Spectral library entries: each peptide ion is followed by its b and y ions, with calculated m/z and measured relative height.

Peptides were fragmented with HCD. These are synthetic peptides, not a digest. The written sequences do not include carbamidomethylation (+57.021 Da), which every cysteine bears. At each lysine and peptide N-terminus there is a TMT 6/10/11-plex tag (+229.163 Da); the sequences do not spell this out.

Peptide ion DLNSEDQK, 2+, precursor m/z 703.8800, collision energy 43
345.197   100.0 <b1>
376.276   42.0 <y1>
458.281   29.0 <b2>
504.334   75.0 <y2>
572.324   22.0 <b3>
619.361   13.0 <y3>
659.356   12.0 <b4>
788.399   17.0 <b5>
835.436   11.0 <y5>
903.426   53.0 <b6>
949.479   12.0 <y6>
1062.563   12.0 <y7>

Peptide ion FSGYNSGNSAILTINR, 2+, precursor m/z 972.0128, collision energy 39
175.119   100.0 <y1>
289.162   25.0 <y2>
377.239   96.9 <b1>
402.246   21.9 <y3>
464.271   40.6 <b2>
503.294   34.4 <y4>
521.292   56.2 <b3>
616.378   34.4 <y5>
684.355   53.1 <b4>
798.398   62.5 <b5>
800.499   28.1 <y7>
885.430   28.1 <b6>
887.531   28.1 <y8>
942.452   25.0 <b7>
1056.495   28.1 <b8>
1058.595   31.2 <y10>
1143.527   31.2 <b9>
1145.627   37.5 <y11>
1214.564   62.5 <b10>
1259.670   34.4 <y12>
1327.648   28.1 <b11>
1440.732   12.5 <b12>
1479.755   31.2 <y14>
1566.787   46.9 <y15>

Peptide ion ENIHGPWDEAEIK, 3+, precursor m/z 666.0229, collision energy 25
359.213   2.0 <b1>
362.203   18.0 <b4²⁺>
376.276   66.0 <y1>
390.714   29.0 <b5²⁺>
439.240   11.0 <b6²⁺>
473.256   9.0 <b2>
489.360   63.0 <y2>
532.280   24.0 <b7²⁺>
560.298   2.0 <y7²⁺>
586.340   38.0 <b3>
589.793   100.0 <b8²⁺>
608.824   28.0 <y8²⁺>
618.402   64.0 <y3>
637.335   33.0 <y9²⁺>
654.315   80.0 <b9²⁺>
689.440   62.0 <y4>
689.833   51.0 <b10²⁺>
705.864   11.0 <y10²⁺>
723.399   88.0 <b4>
754.354   61.0 <b11²⁺>
762.406   2.0 <y11²⁺>
780.420   36.0 <b5>
810.896   16.0 <b12²⁺>
818.482   47.0 <y5>
933.509   37.0 <y6>
1119.588   11.0 <y7>
1178.579   1.0 <b8>
1216.641   7.0 <y8>
1273.663   10.0 <y9>

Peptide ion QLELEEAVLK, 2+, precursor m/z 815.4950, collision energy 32
358.229   100.0 <b1>
376.276   96.0 <y1>
471.313   45.0 <b2>
489.360   73.0 <y2>
588.428   32.0 <y3>
600.355   78.0 <b3>
659.465   42.0 <y4>
713.440   35.0 <b4>
788.508   33.0 <y5>
842.482   37.0 <b5>
917.551   27.0 <y6>
971.525   33.0 <b6>
1030.635   27.0 <y7>
1042.562   37.0 <b7>
1141.630   39.0 <b8>
1159.677   20.0 <y8>
1254.714   18.0 <b9>
1272.761   28.0 <y9>

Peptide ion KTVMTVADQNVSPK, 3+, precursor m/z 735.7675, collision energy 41
237.168   4.0 <y2²⁺>
294.218   3.0 <b1²⁺>
344.742   12.0 <b2²⁺>
376.276   45.0 <y1>
394.276   29.0 <b3²⁺>
459.796   46.0 <b4²⁺>
473.328   100.0 <y2>
510.320   72.0 <b5²⁺>
559.854   30.0 <b6²⁺>
560.361   66.0 <y3>
587.428   11.0 <b1>
595.373   18.0 <b7²⁺>
652.886   71.0 <b8²⁺>
659.429   14.0 <y4>
688.476   10.0 <b2>
716.915   14.0 <b9²⁺>
773.472   11.0 <y5>
773.937   6.0 <b10²⁺>
787.544   14.0 <b3>
901.530   4.0 <y6>
918.585   17.0 <b4>
1016.557   4.0 <y7>
1019.632   17.0 <b5>
1087.594   4.0 <y8>
1118.701   8.0 <b6>
1189.738   6.0 <b7>
1304.765   14.0 <b8>
1432.823   1.0 <b9>

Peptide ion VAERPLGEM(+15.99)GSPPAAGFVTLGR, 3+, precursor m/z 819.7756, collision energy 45
175.119   83.3 <y1>
232.140   20.8 <y2>
329.239   40.6 <b1>
343.213   10.4 <b4²⁺>
345.224   15.6 <y3>
400.276   43.8 <b2>
446.272   27.1 <y4>
476.793   13.5 <b7²⁺>
494.782   10.4 <y10²⁺>
529.318   57.3 <b3>
543.309   26.0 <y11²⁺>
545.341   18.8 <y5>
685.419   14.6 <b4>
686.858   17.7 <b11²⁺>
692.409   12.5 <y6>
735.385   8.3 <b12²⁺>
749.430   40.6 <y7>
820.468   54.2 <y8>
883.459   8.3 <b16²⁺>
891.505   55.2 <y9>
988.557   100.0 <y10>
1081.620   15.6 <b8>
1085.610   84.4 <y11>
1172.642   12.5 <y12>
1229.664   32.3 <y13>
1708.889   14.6 <b15>

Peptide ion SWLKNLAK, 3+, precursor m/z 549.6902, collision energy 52
317.202   100.0 <b1>
376.276   42.0 <y1>
447.313   36.0 <y2>
487.315   7.0 <b4²⁺>
503.282   53.0 <b2>
516.352   2.0 <y5²⁺>
544.337   7.0 <b5²⁺>
560.397   12.0 <y3>
572.895   1.0 <y6²⁺>
616.366   19.0 <b3>
674.440   12.0 <y4>
1087.666   1.0 <b5>

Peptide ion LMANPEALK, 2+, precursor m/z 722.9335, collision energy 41
343.254   100.0 <b1>
376.276   56.0 <y1>
474.295   60.0 <b2>
489.360   23.0 <y2>
545.332   37.0 <b3>
560.397   27.0 <y3>
659.375   48.0 <b4>
689.440   5.0 <y4>
756.428   6.0 <b5>
786.492   41.0 <y5>
885.470   16.0 <b6>
900.535   7.0 <y6>
956.507   8.0 <b7>
971.572   5.0 <y7>
1069.591   2.0 <b8>
1102.613   5.0 <y8>

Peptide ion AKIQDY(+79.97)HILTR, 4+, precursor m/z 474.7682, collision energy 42
175.119   34.0 <y1>
276.167   17.0 <y2>
301.207   5.0 <b1>
320.200   16.0 <y5²⁺>
329.736   20.0 <b2²⁺>
386.278   16.0 <b3²⁺>
389.251   53.0 <y3>
441.715   7.0 <y6²⁺>
450.308   13.0 <b4²⁺>
465.579   2.0 <b7³⁺>
502.335   41.0 <y4>
507.821   100.0 <b5²⁺>
629.336   9.0 <b6²⁺>
639.394   5.0 <y5>
697.865   1.0 <b7²⁺>
882.423   1.0 <y6>